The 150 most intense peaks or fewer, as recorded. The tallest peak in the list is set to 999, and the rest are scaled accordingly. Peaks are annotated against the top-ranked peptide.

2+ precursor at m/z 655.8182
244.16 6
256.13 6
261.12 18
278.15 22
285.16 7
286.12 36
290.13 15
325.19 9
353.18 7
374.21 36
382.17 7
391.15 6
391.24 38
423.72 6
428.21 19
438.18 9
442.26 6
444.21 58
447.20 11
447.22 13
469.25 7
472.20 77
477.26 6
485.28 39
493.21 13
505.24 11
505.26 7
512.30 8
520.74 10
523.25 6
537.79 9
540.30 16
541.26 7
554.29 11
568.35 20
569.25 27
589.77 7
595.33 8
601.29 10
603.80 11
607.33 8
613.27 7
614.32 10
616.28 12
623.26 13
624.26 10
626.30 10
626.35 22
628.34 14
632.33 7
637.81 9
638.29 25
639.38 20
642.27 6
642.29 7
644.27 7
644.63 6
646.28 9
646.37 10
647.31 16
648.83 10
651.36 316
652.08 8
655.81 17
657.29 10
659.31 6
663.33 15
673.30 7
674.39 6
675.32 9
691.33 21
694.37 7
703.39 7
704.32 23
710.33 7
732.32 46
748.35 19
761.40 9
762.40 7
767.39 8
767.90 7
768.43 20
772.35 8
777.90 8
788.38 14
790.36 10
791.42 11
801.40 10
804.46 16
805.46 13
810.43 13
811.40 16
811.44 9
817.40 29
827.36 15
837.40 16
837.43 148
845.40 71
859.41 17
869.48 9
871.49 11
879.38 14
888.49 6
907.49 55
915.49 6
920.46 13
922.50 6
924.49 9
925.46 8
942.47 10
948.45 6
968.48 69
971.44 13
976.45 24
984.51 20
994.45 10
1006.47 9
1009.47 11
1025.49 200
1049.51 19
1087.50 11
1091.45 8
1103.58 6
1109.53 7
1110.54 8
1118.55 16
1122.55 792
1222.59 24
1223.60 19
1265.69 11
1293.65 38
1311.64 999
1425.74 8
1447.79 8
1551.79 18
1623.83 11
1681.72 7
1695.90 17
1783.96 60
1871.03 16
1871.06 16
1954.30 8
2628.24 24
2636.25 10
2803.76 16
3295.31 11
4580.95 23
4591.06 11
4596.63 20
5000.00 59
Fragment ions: [(278.15, "y2 +MK"), (391.24, "y3 +I"), (651.36, "y5 +PY"), (837.43, "y6 +W"), (968.48, "y7 +M"), (1025.49, "y8 +G"), (1122.55, "y9 +P"), (261.12, "y2-NH3"), (374.21, "y3-NH3"), (642.27, "b6-H2O"), (647.31, "prec-NH3^2"), (256.13, "TPG internal"), (286.12, "PGM internal"), (447.20, "WPY internal"), (472.20, "PGMW internal"), (569.25, "PGMWP internal"), (732.32, "PGMWPY internal")]
Putative IDs: {"STPGMWPYIMK": "confident, 99%"}
Modifications: none
Explained intensity: 40%
Precursor neutral mass: 1309.622 Da
Order taken from the database: S1-T2, P7-Y8, M10-K11

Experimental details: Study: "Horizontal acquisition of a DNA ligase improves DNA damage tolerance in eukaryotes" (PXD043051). Sample source (organism): Adineta vaga. The sample: material: whole animal soluble protein extract. The peptides result from digestion with trypsin. MS instrument: timsTOF Pro.